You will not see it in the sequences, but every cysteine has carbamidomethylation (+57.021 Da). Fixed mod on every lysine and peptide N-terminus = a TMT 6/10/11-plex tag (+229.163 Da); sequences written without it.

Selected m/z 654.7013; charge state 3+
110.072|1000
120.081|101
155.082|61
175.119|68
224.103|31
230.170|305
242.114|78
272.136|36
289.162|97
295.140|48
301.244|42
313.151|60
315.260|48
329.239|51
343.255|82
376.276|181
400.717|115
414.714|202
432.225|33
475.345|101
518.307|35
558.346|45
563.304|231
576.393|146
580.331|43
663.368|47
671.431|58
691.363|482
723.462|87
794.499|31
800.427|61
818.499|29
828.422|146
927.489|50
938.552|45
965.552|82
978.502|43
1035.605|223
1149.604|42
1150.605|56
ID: FADQHVPGSAFTVK
Match confidence: very strong, 99%
Modifications: only the fixed ones | Elemental formula: C85[13C]8H142N20[15N]2O24 | Monoisotopic mass: 1961.0776 Da | Error: +2.3 ppm | Bond coverage: 10 of 13 | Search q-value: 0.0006 | Neutral mass: 1961.082 Da
Peak annotations: 110.072 immonium H, 120.081 immonium F, 155.082 int PG, 224.103 int PGS-H2O, 230.170 whole tag, 242.114 int PGS, 313.151 int PGSA, 376.276 y1, 414.714 b5++, 475.345 y2, 518.307 y8++, 563.304 b3, 576.393 y3, 663.368 a4, 691.363 b4, 723.462 y4, 794.499 y5, 800.427 a5, 828.422 b5, 927.489 b6, 938.552 y7, 1035.605 y8

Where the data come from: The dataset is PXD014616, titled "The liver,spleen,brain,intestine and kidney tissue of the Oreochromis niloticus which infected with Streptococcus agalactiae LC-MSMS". This sample is of Oreochromis niloticus niloticus origin. Recorded for this sample: fraction: 5. The protease used was trypsin. Fragmentation: HCD; instrument: Q Exactive.